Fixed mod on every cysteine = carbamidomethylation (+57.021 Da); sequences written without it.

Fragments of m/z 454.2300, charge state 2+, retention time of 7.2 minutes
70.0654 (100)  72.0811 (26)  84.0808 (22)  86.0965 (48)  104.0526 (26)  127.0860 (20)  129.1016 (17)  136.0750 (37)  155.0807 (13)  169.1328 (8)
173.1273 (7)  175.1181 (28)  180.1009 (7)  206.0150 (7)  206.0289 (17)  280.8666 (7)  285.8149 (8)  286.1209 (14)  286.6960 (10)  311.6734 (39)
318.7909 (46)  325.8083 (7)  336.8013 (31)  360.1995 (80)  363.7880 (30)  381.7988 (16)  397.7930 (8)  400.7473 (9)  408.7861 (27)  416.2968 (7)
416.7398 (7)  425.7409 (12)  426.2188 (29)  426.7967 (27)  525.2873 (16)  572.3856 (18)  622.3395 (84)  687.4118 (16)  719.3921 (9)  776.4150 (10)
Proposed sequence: MGPPVGGHR
Match confidence: 0.99
Modifications: none
Elemental formula: C38H62N14O10S
Bonds covered: 6 of 8
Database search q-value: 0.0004
Organism: Mus musculus
Residues the ladder does not order: G6-H8
Explained peaks: 175.1181 = y1, 426.2188 = y4, 525.2873 = y5, 622.3395 = y6, 311.6734 = y6^2, 719.3921 = y7, 360.1995 = y7^2, 776.4150 = y8, 286.1209 = b3, 127.0860 = int GP-CO, 155.0807 = int GP, 70.0654 = immonium P, 72.0811 = immonium V, 104.0526 = immonium M

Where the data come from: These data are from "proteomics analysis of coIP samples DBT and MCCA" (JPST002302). The material is from Mus musculus. Experimental condition: genotype: wild type; treatment: anti-DBT antibody pull-down. The peptides result from digestion with trypsin. Mass spectrometer Q Exactive, fragmentation HCD.